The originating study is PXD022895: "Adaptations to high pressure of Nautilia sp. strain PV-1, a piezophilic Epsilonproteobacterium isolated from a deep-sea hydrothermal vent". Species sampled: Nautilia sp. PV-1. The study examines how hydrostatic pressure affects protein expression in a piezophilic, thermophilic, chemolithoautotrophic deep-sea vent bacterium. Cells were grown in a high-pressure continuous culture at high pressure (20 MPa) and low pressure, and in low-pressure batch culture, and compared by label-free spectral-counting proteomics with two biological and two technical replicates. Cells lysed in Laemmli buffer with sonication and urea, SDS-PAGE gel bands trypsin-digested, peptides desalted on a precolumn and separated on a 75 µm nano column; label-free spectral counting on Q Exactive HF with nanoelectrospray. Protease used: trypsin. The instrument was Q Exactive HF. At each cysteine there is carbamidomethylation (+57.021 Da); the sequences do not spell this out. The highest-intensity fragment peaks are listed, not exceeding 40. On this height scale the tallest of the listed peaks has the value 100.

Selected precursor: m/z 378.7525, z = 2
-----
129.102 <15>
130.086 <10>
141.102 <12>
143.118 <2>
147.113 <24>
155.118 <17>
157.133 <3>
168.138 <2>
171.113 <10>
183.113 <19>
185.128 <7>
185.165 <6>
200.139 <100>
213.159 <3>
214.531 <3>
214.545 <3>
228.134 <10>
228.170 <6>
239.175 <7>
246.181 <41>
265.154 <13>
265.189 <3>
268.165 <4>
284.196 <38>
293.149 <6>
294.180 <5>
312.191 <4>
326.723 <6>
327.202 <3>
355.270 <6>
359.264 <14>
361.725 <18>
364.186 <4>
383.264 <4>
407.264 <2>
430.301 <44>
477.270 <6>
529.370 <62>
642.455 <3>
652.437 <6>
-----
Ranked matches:
#1 NIVAIVK (high, 99%)
Modifications: none; Elemental formula: C35H65N9O9; Intensity explained: 74%; Bond coverage: 6 of 6; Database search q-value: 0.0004; Protein match: Outer membrane lipoprotein (NAMH_0440, B9L8A0); Protein positions: 113-119; Measured neutral mass: 755.490 Da
Fragment ions:
147.113,y1+
246.181,y2+
359.264,y3+
430.301,y4+
529.370,y5+
265.189,y5++
642.455,y6+
228.134,b2+
327.202,b3+
129.102,y1-H2O+
130.086,y1-NH3+
228.170,y2-H2O+
200.139,a2+
143.118,int VA-CO
157.133,int AI-CO
171.113,int VA
185.128,int AI
185.165,int IV-CO
213.159,int IV
284.196,int IVA
383.264,int VAIV